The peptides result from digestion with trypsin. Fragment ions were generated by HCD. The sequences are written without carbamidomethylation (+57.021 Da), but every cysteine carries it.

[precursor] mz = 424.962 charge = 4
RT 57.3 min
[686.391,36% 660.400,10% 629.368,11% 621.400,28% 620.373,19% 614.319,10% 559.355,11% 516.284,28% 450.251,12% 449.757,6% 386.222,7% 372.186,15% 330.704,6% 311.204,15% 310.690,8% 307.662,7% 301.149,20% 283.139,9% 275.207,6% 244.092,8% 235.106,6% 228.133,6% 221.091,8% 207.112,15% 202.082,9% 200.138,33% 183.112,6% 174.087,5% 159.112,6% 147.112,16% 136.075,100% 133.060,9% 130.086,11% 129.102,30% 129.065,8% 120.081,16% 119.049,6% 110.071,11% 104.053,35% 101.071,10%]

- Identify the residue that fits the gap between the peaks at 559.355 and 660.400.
  Subtraction gives 101.045, which matches the residue mass of threonine (T) (101.048).

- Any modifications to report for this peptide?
  Nope.

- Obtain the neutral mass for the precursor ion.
  That works out to 1695.819 Da: (m/z − 1.00728) × 4.

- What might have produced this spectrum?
  NSVAYMDQQTGNLKK
Estimated confidence: confident
Runners-up: none

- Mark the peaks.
  147.112 (y1), 275.207 (y2), 559.355 (y5), 660.400 (y6), 330.704 (y6²⁺), 202.082 (b2), 301.149 (b3), 372.186 (b4), 129.102 (y1-H2O), 130.086 (y1-NH3), 386.222 (y7-NH3²⁺), 449.757 (y8-H2O²⁺), 450.251 (y8-NH3²⁺), 283.139 (b3-H2O), 174.087 (a2), 200.138 (internal NL-CO), 207.112 (internal AY-CO), 228.133 (internal NL), 235.106 (internal AY), 244.092 (internal DQ), 101.071 (imm(Q)), 104.053 (imm(M)), 136.075 (imm(Y))

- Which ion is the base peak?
  m/z: 136.075 | Ion: imm(Y) | Description: the immonium ion of tyrosine